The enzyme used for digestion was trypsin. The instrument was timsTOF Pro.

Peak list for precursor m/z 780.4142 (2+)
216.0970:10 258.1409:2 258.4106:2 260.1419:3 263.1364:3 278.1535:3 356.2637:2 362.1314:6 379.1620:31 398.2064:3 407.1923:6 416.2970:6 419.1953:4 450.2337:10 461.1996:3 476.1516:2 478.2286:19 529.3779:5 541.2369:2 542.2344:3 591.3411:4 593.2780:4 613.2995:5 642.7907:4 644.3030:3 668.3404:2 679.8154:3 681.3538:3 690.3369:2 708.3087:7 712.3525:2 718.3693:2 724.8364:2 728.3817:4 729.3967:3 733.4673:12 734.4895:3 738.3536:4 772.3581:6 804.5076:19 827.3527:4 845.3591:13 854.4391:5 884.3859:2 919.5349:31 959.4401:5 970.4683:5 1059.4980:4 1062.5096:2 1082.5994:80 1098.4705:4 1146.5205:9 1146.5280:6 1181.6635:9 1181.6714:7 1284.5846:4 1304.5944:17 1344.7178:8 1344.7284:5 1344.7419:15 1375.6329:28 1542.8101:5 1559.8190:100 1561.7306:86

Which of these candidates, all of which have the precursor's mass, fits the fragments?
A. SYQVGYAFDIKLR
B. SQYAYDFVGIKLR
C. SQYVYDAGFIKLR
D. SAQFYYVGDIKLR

Selected: C, SQYVYDAGFIKLR. Matches (b and y ions) = 7 for A, 7 for B, 14 for C and 2 for D.

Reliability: high, 99%
Assigned peaks: b2 216.0970; b3-NH3 362.1314; b3 379.1620; y3 416.2970; a4 450.2337; b4-NH3 461.1996; b4 478.2286; y4 529.3779; y10 2+ 591.3411; y12-NH3 2+ 728.3817; y6 733.4673; y7 804.5076; b7 827.3527; b8 884.3859; y8 919.5349; y9 1082.5994; y10 1181.6714; y11 1344.7284; precursor 1559.8190